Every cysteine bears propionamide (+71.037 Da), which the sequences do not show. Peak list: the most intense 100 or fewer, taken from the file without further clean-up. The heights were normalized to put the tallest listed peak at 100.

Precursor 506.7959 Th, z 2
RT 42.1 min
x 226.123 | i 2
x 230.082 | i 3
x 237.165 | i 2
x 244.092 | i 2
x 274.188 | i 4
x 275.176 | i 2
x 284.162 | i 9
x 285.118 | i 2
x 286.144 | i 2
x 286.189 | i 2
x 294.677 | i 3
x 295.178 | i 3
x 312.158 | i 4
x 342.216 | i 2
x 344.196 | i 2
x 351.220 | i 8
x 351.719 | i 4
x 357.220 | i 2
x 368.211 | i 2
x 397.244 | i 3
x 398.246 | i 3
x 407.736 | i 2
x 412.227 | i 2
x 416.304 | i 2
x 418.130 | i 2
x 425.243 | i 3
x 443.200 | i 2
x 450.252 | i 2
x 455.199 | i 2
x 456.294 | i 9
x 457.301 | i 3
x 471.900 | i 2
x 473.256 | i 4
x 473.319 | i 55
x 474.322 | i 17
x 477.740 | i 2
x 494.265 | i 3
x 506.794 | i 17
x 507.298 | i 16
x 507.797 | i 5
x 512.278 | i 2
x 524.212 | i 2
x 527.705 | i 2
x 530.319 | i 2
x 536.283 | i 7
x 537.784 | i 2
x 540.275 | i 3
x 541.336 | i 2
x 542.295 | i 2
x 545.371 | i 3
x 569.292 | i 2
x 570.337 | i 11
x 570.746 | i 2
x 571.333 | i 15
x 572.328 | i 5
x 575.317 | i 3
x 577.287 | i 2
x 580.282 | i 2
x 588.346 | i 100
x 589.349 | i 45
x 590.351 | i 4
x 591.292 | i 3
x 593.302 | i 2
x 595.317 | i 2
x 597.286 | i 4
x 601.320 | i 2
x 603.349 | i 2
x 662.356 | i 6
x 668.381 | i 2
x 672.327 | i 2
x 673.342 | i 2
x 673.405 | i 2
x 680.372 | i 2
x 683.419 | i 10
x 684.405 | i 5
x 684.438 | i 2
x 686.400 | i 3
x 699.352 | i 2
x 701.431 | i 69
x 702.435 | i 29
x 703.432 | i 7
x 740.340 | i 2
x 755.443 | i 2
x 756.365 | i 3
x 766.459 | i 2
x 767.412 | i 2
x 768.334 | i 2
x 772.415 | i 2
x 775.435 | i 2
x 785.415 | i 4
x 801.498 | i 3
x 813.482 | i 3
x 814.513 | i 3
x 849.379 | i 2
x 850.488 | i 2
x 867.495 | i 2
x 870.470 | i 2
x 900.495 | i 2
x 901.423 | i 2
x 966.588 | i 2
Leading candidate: (-18.01)-ESLIDGIKR
Confidence: less likely, 35%
Also possible: (-18.01)-ESILDGLKR - less likely, 35%
Precursor neutral mass: 1011.577 Da
Explained peaks, taking the likeliest candidate: y5+ at 588.346, y6+ at 701.431, y4+ at 473.319, y5+ 13C at 589.349, y6+ 13C at 702.435, precursor++ at 506.794, y4+ 13C at 474.322, precursor++ 13C at 507.298, y5-H2O+ at 570.337, y6-H2O+ at 683.419, a3+ at 284.162, y4-NH3+ at 456.294, y6++ at 351.220, y6+ 13C2 at 703.432, y6-NH3+ at 684.405, precursor++ 13C2 at 507.797, y5+ 13C2 at 590.351, b6+ at 597.286, y6++ 13C at 351.719, b3+ at 312.158, y5++ at 294.677, b4+ at 425.243, a4+ at 397.244, y7+ at 814.513, b5+ at 540.275, y4-NH3+ 13C at 457.301, y3+ at 416.304, y6-H2O++ at 342.216, y4++ at 237.165, y2-NH3+ at 286.189, a6+ at 569.292

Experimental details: The analysed material came from Homo sapiens. The proteins were cleaved with trypsin. MS used: timsTOF Pro.